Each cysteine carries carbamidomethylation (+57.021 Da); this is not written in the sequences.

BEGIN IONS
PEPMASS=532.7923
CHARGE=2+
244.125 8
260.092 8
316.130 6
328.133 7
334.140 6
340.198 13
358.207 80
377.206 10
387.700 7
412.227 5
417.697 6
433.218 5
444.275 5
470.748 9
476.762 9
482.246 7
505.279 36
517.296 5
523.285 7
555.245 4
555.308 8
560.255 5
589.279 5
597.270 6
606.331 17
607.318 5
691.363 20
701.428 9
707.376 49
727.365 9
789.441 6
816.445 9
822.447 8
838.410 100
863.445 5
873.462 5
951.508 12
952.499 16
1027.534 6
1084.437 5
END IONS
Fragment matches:
m/z 358.207: y3 +PNK
m/z 505.279: y4 +F
m/z 606.331: y5 +T
m/z 838.410: y7 +MT
m/z 951.508: y8 +L
m/z 707.376: b6
m/z 244.125: y2-NH3
m/z 340.198: y3-H2O
Sequence: ILMTTFPNK, very strong, 99%
Molecular formula: C49H81N11O13S | Calculated mass: 1063.5736 Da | Precursor error: -3.3 ppm | Explained intensity: 57% | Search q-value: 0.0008 | Protein match: NSFL1 cofactor p47 (NSFL1C, Q9UNZ2) | Protein's organism: Homo sapiens | Measured neutral mass: 1063.570 Da | Peptide ends: one end was not made by the enzyme

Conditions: The biological source of the sample is Homo sapiens. Protein digestion was performed with trypsin. Acquisition was done on timsTOF Pro. Charge deconvolution was applied to those fragments whose charge was readable.